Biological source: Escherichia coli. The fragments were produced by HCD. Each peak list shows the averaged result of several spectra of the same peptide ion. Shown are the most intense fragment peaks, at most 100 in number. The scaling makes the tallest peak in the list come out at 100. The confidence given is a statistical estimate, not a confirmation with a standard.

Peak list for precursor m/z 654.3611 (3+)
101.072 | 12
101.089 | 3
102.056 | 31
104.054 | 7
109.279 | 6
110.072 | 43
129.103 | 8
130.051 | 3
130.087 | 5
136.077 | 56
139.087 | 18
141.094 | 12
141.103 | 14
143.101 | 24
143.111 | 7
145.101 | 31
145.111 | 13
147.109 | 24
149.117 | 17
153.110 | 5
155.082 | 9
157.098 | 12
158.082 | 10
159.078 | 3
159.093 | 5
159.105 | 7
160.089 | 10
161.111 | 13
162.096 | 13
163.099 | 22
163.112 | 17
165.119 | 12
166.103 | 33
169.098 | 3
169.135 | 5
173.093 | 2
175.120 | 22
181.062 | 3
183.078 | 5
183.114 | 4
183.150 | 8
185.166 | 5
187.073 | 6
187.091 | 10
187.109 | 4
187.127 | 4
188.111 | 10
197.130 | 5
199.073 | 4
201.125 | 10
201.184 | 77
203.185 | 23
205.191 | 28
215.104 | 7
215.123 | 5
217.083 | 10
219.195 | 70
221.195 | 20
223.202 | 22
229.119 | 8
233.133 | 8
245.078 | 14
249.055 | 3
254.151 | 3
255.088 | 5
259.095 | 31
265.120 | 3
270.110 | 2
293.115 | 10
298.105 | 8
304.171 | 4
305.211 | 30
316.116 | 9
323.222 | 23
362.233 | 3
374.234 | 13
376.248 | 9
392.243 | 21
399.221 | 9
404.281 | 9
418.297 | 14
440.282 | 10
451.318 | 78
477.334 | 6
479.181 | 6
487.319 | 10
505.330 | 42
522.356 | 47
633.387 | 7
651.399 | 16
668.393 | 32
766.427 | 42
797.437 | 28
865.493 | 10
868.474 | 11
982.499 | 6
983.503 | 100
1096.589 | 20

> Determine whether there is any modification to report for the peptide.
Yes, the peptide is modified: an iTRAQ 8-plex tag on the N-terminus and an iTRAQ 8-plex tag on K12.

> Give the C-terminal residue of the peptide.
It is lysine (K).

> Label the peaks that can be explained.
m/z 451.318: y1
m/z 522.356: y2
m/z 651.399: y3
m/z 766.427: y4
m/z 865.493: y5
m/z 392.243: b1
m/z 505.330: b2
m/z 668.393: b3
m/z 797.437: b4
m/z 868.474: b5
m/z 983.503: b6
m/z 1096.589: b7
m/z 633.387: y3-H2O
m/z 487.319: b2-H2O
m/z 477.334: a2
m/z 298.105: int(EAD-H2O)
m/z 316.116: int(EAD)
m/z 399.221: int(ADLV)
m/z 479.181: int(YEAD)
m/z 102.056: Imm-E
m/z 136.077: Imm-Y
m/z 305.211: intact tag

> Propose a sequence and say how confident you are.
[iTRAQ8plex]-SLYEADLVDEAK[iTRAQ8plex] [0.99]